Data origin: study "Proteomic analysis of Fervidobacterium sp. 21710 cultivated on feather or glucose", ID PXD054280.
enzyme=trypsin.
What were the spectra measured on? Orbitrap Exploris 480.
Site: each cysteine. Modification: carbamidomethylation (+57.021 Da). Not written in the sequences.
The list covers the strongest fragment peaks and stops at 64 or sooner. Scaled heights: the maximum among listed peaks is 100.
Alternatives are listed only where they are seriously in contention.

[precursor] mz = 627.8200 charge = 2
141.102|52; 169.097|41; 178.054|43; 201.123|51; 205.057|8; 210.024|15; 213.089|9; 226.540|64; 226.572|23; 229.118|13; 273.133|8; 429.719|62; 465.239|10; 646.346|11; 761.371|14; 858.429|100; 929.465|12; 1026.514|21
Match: DIPAPDVNTNAK
Confidence: 0.90
Mods: none
Precursor mass error: +0.2 ppm
Matched intensity: 70%
Bond coverage: 5 of 11
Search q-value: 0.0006
Observed mass: 1253.625 Da
Peak labels: 646.346 = y6, 761.371 = y7, 858.429 = y8, 429.719 = y8 2+, 929.465 = y9, 465.239 = y9 2+, 1026.514 = y10, 229.118 = b2, 201.123 = a2, 141.102 = int. PA-CO, 169.097 = int. PA